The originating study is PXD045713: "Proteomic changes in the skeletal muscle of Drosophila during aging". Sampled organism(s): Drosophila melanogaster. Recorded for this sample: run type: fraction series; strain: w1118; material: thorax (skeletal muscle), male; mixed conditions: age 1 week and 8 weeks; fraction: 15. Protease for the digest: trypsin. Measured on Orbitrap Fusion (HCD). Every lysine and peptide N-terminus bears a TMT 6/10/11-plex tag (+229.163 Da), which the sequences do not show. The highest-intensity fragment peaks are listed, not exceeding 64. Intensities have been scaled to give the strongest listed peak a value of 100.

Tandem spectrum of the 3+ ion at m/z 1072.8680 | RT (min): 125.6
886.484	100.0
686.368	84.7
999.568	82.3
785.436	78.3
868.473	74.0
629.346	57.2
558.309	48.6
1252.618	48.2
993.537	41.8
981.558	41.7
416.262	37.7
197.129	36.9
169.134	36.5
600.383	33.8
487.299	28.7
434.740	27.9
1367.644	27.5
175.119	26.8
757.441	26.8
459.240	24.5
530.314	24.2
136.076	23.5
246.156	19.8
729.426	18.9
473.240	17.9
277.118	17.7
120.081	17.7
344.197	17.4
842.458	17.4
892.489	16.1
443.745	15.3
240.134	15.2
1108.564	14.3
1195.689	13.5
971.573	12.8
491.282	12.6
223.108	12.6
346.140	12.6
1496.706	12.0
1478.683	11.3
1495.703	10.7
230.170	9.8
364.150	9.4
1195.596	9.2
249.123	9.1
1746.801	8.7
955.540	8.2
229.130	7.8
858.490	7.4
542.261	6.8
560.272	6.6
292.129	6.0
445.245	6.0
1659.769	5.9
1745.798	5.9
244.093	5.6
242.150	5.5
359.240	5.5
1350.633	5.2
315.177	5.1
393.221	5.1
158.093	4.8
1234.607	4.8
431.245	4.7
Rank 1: DNVAGVTLPVFESYQDGSDTYELAGLAR
Confidence in the match: 99%
Formula: C139[13C]4H219N34[15N]O49; Precursor mass error: -0.1 ppm; Share of listed intensity explained: 90%; From protein: V-type proton ATPase subunit D 1 (Vha36-1, Q9V7D2); Location: 99-126
Identified fragments: 120.08: immonium F; 136.08: immonium Y; 158.09: y1-17; 169.13: internal PV-28; 175.12: y1; 197.13: internal PV; 229.13: y2-17; 230.17: cleaved tag; 242.15: internal LAG; 244.09: internal QD; 246.16: y2; 249.12: internal FE-28; 277.12: internal FE; 292.13: internal YQ; 344.20: internal PVF; 346.14: internal FES-18; 359.24: y3; 364.15: internal FES; 416.26: y4; 431.25: a2; 459.24: b2; 473.24: internal PVFE; 487.30: y5; 530.31: a3; 558.31: b3; 560.27: internal PVFES; 600.38: y6; 629.35: b4; 686.37: b5; 729.43: y7; 757.44: a6; 785.44: b6; 858.49: a7; 868.47: b7-18; 886.48: b7; 892.49: y8; 971.57: a8; 981.56: b8-18; 993.54: y9; 999.57: b8; 1108.56: y10; 1195.60: y11; 1195.69: b10; 1234.61: y12-18; 1252.62: y12; 1367.64: y13; 1478.68: y14-17; 1495.70: y14; 1496.71: y14+i; 1745.80: y16; 1746.80: y16+i